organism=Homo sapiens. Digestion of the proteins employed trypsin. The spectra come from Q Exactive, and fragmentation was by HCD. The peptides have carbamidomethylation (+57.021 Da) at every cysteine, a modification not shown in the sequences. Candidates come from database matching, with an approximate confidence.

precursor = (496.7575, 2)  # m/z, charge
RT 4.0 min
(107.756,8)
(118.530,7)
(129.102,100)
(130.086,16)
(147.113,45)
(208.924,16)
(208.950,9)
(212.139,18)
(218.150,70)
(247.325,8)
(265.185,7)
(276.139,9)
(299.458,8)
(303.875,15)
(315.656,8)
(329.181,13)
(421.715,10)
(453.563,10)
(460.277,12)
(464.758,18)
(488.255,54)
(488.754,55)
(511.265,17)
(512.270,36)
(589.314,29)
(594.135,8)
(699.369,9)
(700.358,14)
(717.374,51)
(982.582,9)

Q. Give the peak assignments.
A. {"y1": 147.11, "y2": 218.15, "y4": 460.28, "y5": 589.31, "y6": 717.37, "b2": 276.14, "y1-H2O": 129.10, "y1-NH3": 130.09, "y3-H2O": 329.18, "y6-H2O": 699.37, "y6-NH3": 700.36, "b2-CH4SO": 212.14, "prec-CH4SO^2": 464.76}

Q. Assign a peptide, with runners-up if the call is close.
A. M[Oxidation]KQELEAK - probable, 90%

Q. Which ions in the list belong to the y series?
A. y1, y2, y4, y5 and y6.